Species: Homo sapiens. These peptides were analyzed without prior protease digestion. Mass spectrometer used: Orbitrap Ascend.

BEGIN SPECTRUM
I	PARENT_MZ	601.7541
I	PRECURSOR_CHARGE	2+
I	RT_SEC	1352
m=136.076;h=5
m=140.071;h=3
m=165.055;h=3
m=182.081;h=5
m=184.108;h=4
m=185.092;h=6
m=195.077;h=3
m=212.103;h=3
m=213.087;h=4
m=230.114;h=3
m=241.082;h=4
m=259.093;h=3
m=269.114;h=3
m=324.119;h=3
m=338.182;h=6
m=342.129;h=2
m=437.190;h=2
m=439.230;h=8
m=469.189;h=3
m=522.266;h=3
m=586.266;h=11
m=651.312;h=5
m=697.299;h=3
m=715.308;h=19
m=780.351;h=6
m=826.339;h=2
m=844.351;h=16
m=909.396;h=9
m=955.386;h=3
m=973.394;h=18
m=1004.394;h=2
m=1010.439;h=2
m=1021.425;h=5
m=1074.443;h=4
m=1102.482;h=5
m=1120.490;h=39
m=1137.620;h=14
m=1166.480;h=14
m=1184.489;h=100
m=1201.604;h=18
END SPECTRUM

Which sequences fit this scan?
QTEEEM[Oxidation]TRY (very high)

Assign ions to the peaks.
715.308 -> y5 | 973.394 -> y7 | 844.351 -> y6 | 586.266 -> y4 | 909.396 -> y7-64 | 439.230 -> y3 | 338.182 -> y2 | 780.351 -> y6-64 | 1021.425 -> b8 | 136.076 -> imm(Y) | 651.312 -> y5-64 | 182.081 -> y1 | 213.087 -> b2-17 | 1074.443 -> y8 | 697.299 -> y5-18 | 955.386 -> y7-18 | 212.103 -> b2-18 | 522.266 -> y4-64 | 230.114 -> b2 | 342.129 -> b3-17 | 1010.439 -> y8-64 | 1004.394 -> b8-17 | 826.339 -> y6-18

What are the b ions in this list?
b2 and b8.